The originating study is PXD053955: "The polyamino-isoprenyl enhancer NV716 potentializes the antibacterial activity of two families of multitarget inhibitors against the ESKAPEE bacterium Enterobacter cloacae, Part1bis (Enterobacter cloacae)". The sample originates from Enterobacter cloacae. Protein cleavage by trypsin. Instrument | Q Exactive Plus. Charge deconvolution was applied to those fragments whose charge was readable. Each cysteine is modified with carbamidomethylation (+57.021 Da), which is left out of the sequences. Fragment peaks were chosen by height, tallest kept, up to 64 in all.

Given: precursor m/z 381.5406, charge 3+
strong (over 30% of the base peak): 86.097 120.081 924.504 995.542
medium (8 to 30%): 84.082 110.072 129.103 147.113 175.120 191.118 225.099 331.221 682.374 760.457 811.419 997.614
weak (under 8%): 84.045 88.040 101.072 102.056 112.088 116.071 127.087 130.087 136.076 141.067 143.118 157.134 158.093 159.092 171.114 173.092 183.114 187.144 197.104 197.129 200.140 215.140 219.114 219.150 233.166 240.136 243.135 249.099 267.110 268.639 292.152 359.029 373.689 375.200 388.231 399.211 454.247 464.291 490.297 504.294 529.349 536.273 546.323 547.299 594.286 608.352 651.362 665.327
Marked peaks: [(175.120, "y1 +R"), (331.221, "y2 +R"), (682.374, "y5 +HVD"), (811.419, "y6 +E"), (924.504, "y7 +I"), (995.542, "y8 +A"), (219.114, "b2 +FA"), (158.093, "y1-NH3"), (454.247, "y7-NH3^2+"), (191.118, "a2"), (215.140, "int(IE-CO)"), (243.135, "int(IE)"), (249.099, "int(EH-H2O)"), (267.110, "int(EH)"), (84.045, "imm E-H2O"), (86.097, "imm L/I"), (88.040, "imm D"), (102.056, "imm E"), (110.072, "imm H"), (112.088, "imm R-NH3"), (120.081, "imm F")]
Assignment: FAIEHVDRR, 0.99
Modifications: none
Matched intensity: 61%
Bonds covered: 6 of 8
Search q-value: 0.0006
Source protein: 2-dehydro-3-deoxy-D-pentonate aldolase (yagE, A0A7H8U9Y4)
Residues: 67-75
Order taken from the database: H5-D7